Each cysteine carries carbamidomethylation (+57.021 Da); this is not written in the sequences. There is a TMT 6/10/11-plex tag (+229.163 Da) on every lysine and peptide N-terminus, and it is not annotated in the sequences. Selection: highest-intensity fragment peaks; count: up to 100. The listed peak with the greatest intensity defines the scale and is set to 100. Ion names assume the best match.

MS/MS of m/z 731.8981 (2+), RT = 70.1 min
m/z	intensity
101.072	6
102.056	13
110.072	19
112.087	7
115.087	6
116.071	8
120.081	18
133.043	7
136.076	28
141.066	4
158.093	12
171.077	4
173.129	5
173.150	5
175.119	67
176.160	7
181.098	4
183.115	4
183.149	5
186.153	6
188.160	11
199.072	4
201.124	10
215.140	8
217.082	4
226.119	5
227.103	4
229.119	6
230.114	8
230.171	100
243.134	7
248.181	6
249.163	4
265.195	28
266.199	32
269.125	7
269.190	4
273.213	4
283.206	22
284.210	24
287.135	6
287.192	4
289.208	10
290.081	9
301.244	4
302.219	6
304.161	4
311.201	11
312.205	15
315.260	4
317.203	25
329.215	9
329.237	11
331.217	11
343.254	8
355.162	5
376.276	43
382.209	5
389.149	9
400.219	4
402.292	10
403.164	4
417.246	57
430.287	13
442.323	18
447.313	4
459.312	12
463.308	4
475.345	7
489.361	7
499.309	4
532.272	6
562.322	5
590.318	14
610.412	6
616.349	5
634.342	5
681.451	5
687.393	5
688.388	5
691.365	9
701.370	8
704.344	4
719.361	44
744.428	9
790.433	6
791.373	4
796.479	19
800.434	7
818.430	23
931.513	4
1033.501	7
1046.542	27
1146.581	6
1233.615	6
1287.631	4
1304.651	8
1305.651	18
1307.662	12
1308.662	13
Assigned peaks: y(1) +R = 175.119 | y(2) +E = 304.161 | y(3) +L = 417.246 | y(4) +D = 532.272 | y(6) +VL = 744.428 | y(8) +CE = 1033.501 | y(9) +I = 1146.581 | b(1) +S = 317.203 | b(2) +I = 430.287 | b(3) +C = 590.318 | b(4) +E = 719.361 | b(5) +V = 818.430 | b(6) +L = 931.513 | b(7) +D = 1046.542 | y(1)-NH3 = 158.093 | y(2)-NH3 = 287.135 | y(3)-NH3 = 400.219 | a(1) = 289.208 | a(2) = 402.292 | a(3) = 562.322 | a(4) = 691.365 | a(5) = 790.433 | internal CEV = 389.149 | internal ICE = 403.164 | imm E = 102.056 | imm R-NH3 = 112.087 | imm C(cam) = 133.043 | tag ion = 230.171
Ranking:
  SICEVLDLER | 99%
Modifications: only the fixed ones; Chemical formula: C59[13C]4H108N15[15N]O21S; Bonds covered: 9 of 9; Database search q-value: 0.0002; Protein match: Protein DEK (Dek, Q7TNV0); Neutral mass: 1461.782 Da

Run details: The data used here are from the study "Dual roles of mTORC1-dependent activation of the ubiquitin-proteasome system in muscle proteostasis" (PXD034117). Sampled organism(s): Mus musculus. Sample conditions: material: skeletal muscle. The protease used was trypsin. Spectra were acquired on Q Exactive HF.